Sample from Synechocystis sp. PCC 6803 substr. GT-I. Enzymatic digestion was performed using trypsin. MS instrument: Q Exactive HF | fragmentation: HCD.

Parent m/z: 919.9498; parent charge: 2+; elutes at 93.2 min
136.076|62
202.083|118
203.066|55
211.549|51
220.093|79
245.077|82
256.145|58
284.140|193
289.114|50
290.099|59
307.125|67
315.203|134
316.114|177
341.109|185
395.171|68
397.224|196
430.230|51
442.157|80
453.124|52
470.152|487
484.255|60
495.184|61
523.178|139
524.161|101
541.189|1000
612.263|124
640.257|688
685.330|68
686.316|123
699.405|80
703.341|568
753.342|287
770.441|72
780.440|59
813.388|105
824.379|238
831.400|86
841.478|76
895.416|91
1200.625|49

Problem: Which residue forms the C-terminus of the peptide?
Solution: S = serine.

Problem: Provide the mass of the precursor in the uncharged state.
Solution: It is 1837.885 Da, since (m/z − 1.00728) × 2 gives that value.

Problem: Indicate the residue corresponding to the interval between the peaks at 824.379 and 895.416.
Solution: That is a gap of 71.037, so it matches alanine (A) (residue mass 71.037).

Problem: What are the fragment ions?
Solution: 541.189 (b5) | 640.257 (b6) | 703.341 (y6) | 470.152 (b4) | 753.342 (b7) | 824.379 (b8) | 397.224 (PWL internal) | 284.140 (PW internal) | 341.109 (b3) | 316.114 (DEA internal) | 523.178 (b5-H2O) | 612.263 (a6) | 686.316 (y6-NH3) | 202.083 (y2-H2O) | 813.388 (y7-H2O) | 524.161 (b5-NH3) | 895.416 (b9) | 831.400 (y7) | 245.077 (DE internal) | 442.157 (a4) | 220.093 (y2) | 685.330 (y6-H2O) | 307.125 (y3) | 484.255 (PWLS internal) | 290.099 (y3-NH3) | 256.145 (PW-CO internal) | 203.066 (y2-NH3) | 453.124 (b4-NH3) | 289.114 (y3-H2O)

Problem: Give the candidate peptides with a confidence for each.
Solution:
* (pyro)-QNDEAVLAAIQPWLSNS - 0.99

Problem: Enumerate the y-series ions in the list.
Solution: y2, y3, y6 and y7.

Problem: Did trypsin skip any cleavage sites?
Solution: None present.

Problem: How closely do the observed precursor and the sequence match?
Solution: The calculated m/z equals 919.9496; accordingly, the error equals +0.2 ppm.